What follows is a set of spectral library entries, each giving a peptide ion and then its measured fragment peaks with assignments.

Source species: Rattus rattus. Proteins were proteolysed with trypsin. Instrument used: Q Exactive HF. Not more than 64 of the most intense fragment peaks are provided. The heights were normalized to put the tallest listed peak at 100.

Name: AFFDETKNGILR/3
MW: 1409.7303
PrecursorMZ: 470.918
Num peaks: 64
101.072 1
102.055 3 imm. E
103.054 2
110.072 7
112.087 2 imm. R-NH3
120.081 100 imm. F
123.043 1
129.102 21
136.076 11
143.118 2
157.134 3
158.093 2 y1-NH3
165.055 2
166.087 1
172.072 1 int NG
175.119 8 y1
182.081 4
185.129 3
191.118 21 a2
201.122 2
212.140 2 int TK-H2O
215.140 2
217.081 2 int DE-CO
217.098 3
219.113 2 b2
226.118 2
230.151 3 int TK
235.108 4 int FD-CO
244.129 2
245.077 4 int DE
263.103 6 int FD
267.150 3
271.178 2 y2-NH3
283.143 1
285.155 3 int NGI
288.205 4 y2
344.303 1
350.727 1 y6^2+
371.203 3
390.877 2
392.143 2 int FDE
392.248 2 y7-H2O^2+
401.245 2 y7^2+
421.273 2
456.766 4 y8-H2O^2+
457.261 2 y8-NH3^2+
458.307 6 y4
523.286 2 y9^2+
557.380 2
572.351 13 y5
596.816 2 y10^2+
666.686 1
700.442 6 y6
747.414 2
754.409 1
757.453 3
784.458 2 y7-NH3
801.486 4 y7
883.445 1
930.529 3 y8
934.363 1
964.516 1
1045.554 2 y9
1408.282 1
Chance of being right: 99%

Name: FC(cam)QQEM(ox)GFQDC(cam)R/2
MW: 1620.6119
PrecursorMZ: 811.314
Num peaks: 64
120.081 81 imm. F
127.086 4
129.066 7
129.102 3
133.042 10 imm. C(cam)
143.081 6
145.096 3
146.093 3
155.081 6
158.092 3 y1-NH3
165.102 59
171.077 13
175.119 16 y1
178.064 9
191.117 10
195.075 4
212.103 3
239.113 5
240.099 13 int QE-H2O
248.114 3
257.125 8 int QQ
258.108 4 int QE
272.071 5
280.111 9 a2
285.119 5
289.096 12 int C(cam)Q
291.080 10
306.123 4
308.106 23 b2
318.124 7 y2-NH3
322.186 14
335.149 100 y2
335.190 5
345.156 6
352.116 3
369.142 4
406.182 4
417.160 4
436.168 6 b3
450.176 13 y3
453.190 3
561.210 4 y4-NH3
578.238 11 y4
608.244 3
616.764 4
725.304 8 y5
762.363 7
782.326 35 y6
815.406 4
817.406 3
838.345 4
865.360 25 y7-CH4SO
929.369 8 y7
976.396 5
994.406 24 y8-CH4SO
1058.405 7 y8
1105.438 8
1122.458 15 y9-CH4SO
1186.470 5 y9
1202.533 3
1216.479 5
1232.516 4
1233.494 9
1250.517 14 y10-CH4SO
Chance of being right: 99%

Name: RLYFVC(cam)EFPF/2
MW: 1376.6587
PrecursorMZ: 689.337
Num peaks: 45
102.056 10 imm. E
110.072 20
115.087 4
120.081 37 imm. F
128.922 5
129.102 8
129.408 4
133.043 15 imm. C(cam)
136.076 10 imm. Y
143.118 4
175.119 4
185.056 5
197.129 8
210.100 4
215.050 4
215.139 21
217.134 5
225.124 4
225.171 6
226.118 4
231.125 8
243.134 6
263.139 100 y2
290.082 6 int C(cam)E
329.653 4
389.555 4
433.258 5 b3
507.269 8
580.323 6 b4
620.351 6
651.399 7 a5
679.393 10 b5
733.433 5
748.423 6
811.425 6 a6
839.424 8 b6
848.616 4
870.487 6
940.471 36 a7
968.467 34 b7
1070.502 8
1087.538 37
1115.510 5
1162.549 4
1362.706 5
Chance of being right: 99%

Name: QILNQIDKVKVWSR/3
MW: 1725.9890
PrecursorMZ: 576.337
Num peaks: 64
120.081 82
129.066 28
129.102 73
132.076 12
143.081 25
169.133 12
171.076 100
175.119 35 y1
177.102 63
183.113 7
188.102 7
196.144 60
197.128 54
214.155 52 a2
224.139 19 b2-H2O
226.082 9
226.118 22
228.134 17
242.150 7 b2
243.108 26
244.128 12
245.124 8 y2-NH3
254.113 13
256.165 8
262.151 9 y2
272.124 27
284.159 18
290.148 7
337.224 9 b3-H2O
338.204 6 y5^2+
339.165 8
345.225 17
356.193 22 int LNQ
363.874 7
403.729 33
407.229 7
424.183 9
448.231 38 y3
451.266 8 b4-H2O
451.781 10 y7^2+
489.314 11
527.284 10
545.304 20
547.297 50 y4
555.279 7
565.839 9 y9^2+
570.339 7 parent-H2O^3+
579.323 20 b5-H2O
620.861 8 y10-H2O^2+
621.358 11 y10-NH3^2+
658.368 7 y5-NH3
675.395 67 y5
678.377 10 y11-NH3^2+
686.889 17 y11^2+
692.400 7 b6-H2O
693.400 13 b6-NH3
743.429 14 y12^2+
774.460 33 y6
806.452 67
902.556 17 y7
968.499 12
1017.587 34 y8
1089.602 23
1130.670 15 y9
Chance of being right: 99%